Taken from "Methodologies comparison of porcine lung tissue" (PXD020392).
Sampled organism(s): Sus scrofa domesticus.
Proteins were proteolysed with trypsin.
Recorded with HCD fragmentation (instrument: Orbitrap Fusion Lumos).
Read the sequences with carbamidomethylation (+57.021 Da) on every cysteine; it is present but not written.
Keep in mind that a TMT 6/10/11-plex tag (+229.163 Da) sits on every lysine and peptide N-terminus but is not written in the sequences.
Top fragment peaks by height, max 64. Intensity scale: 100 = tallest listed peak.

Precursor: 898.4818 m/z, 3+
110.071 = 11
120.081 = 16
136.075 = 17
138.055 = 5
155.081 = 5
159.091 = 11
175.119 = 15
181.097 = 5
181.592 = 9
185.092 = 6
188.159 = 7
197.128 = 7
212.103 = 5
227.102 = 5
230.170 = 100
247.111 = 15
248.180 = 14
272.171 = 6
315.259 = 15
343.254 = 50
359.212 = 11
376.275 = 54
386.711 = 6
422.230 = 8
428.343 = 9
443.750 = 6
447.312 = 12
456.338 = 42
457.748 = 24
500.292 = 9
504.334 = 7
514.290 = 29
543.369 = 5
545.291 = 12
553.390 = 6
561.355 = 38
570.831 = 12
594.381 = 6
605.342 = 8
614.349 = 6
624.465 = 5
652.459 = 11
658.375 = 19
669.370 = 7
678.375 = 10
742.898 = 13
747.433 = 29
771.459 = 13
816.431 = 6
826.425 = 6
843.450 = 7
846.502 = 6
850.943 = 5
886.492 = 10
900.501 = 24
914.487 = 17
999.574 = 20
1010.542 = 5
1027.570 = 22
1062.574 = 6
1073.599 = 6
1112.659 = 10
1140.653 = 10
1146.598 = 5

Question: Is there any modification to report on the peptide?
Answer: Nope.

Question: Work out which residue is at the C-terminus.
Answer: K = lysine.

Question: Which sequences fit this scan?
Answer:
* RQEEAALISQEFSEVWGQK, probability 0.99

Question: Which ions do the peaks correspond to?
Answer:
376.275 → y1
504.334 → y2
561.355 → y3
747.433 → y4
846.502 → y5
1062.574 → y7
386.711 → b4^2+
843.450 → b5
422.230 → b5^2+
914.487 → b6
457.748 → b6^2+
1027.570 → b7
514.290 → b7^2+
1140.653 → b8
570.831 → b8^2+
614.349 → b9^2+
678.375 → b10^2+
742.898 → b11^2+
816.431 → b12^2+
826.425 → b5-NH3
1010.542 → b7-NH3
605.342 → b9-H2O^2+
669.370 → b10-H2O^2+
850.943 → b13-H2O^2+
886.492 → a6
1112.659 → a8
120.081 → imm(F)
159.091 → imm(W)
230.170 → tag ion
Looks chimeric with: EWLIEVPSNADPM(ox)EDQFAK, 3+, precursor 898.46. Ions: y2 447.312, b2 545.291, y3 594.381, b3 658.375, b4 771.459, b5 900.501, b6 999.574